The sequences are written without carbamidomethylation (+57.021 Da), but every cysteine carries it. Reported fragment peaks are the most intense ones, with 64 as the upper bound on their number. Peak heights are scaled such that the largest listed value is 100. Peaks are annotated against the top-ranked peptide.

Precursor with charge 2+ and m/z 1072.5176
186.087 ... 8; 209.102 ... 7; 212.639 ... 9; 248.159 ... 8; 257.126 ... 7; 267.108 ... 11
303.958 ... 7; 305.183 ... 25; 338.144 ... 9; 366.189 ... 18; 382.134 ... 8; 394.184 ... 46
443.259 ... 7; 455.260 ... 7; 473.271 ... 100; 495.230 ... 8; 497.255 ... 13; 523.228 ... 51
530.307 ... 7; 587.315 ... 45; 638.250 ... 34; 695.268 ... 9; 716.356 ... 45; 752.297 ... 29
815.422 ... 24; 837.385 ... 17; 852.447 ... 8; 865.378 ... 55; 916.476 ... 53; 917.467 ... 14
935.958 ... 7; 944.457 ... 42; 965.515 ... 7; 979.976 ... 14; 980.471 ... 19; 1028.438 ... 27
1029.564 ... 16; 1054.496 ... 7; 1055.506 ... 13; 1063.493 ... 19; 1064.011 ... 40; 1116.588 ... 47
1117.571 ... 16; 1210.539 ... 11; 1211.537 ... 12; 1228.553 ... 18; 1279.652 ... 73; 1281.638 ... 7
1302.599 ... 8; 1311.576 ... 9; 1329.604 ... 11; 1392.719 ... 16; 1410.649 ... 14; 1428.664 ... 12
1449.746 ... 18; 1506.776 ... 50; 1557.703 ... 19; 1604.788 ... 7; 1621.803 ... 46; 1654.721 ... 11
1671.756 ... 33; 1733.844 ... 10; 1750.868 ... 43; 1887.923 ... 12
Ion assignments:
248.159	y2 +TK
305.183	y3 +G
473.271	y5 +PA
587.315	y6 +N
716.356	y7 +E
815.422	y8 +V
916.476	y9 +T
1029.564	y10 +L
1116.588	y11 +S
1279.652	y12 +Y
1392.719	y13 +I
1449.746	y14 +G
1506.776	y15 +G
1621.803	y16 +D
1750.868	y17 +E
1887.923	y18 +H
944.457	y18 2+
979.976	y19 2+ +A
186.087	b2 +NA
257.126	b3 +A
394.184	b4 +H
523.228	b5 +E
638.250	b6 +D
695.268	b7 +G
752.297	b8 +G
865.378	b9 +I
1028.438	b10 +Y
1228.553	b12 +SL
1329.604	b13 +T
1428.664	b14 +V
1557.703	b15 +E
1671.756	b16 +N
455.260	y5-H2O
1604.788	y16-NH3
1733.844	y17-NH3
935.958	y18-NH3 2+
1210.539	b12-H2O
1211.537	b12-NH3
1311.576	b13-H2O
1410.649	b14-H2O
1654.721	b16-NH3
366.189	a4
495.230	a5
837.385	a9
1063.493	parent-H2O 2+
1064.011	parent-NH3 2+
209.102	int AH
267.108	int HE
338.144	int AHE
382.134	int HED
980.471	y19 2+ isotope
ID: NAAHEDGGIYSLTVENPAGTK
ID confidence: 99%
Mods: none
Molecular formula: C91H142N26O34
Error: +1.2 ppm
Backbone bonds with an ion: 17 of 20
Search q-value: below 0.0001
From protein: Titin (Ttn, A2ASS6)
Organism: Mus musculus

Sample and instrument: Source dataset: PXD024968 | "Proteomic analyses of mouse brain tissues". Organism of origin: Mus musculus. Proteins were proteolysed with trypsin. Mass spectrometer: Q Exactive HF. Fragmentation method: HCD.